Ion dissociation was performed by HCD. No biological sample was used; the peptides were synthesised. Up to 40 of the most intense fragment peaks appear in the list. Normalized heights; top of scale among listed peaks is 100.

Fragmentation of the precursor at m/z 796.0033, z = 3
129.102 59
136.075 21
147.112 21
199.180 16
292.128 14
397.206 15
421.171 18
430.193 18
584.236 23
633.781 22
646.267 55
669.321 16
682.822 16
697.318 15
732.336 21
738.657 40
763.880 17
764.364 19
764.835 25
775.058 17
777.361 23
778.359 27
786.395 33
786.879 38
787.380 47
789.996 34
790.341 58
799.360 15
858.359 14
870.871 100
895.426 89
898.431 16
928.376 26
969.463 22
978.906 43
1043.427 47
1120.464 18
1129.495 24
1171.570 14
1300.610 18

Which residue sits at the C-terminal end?
K, that is, lysine.

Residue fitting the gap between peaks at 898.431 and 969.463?
The two peaks differ by 71.032; this matches alanine (A), residue mass 71.037.

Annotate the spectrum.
{"y1-H2O": 129.102, "imm. Y": 136.075, "y1": 147.112, "y3": 397.206, "b8-NH3++": 421.171, "b4": 430.193, "y10++": 633.781, "b6": 646.267, "y18+++": 738.657, "y12++": 764.835, "prec-H2O+++": 789.996, "y6": 799.360, "b8": 858.359, "y14++": 870.871, "y7": 898.431, "y15++": 928.376, "y8": 969.463, "y16++": 978.906, "y17++": 1043.427, "y9": 1129.495}

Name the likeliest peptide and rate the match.
  GDKETDPDFDHC[+57.0215]AVC[+57.0215]IESYK: firm, 99%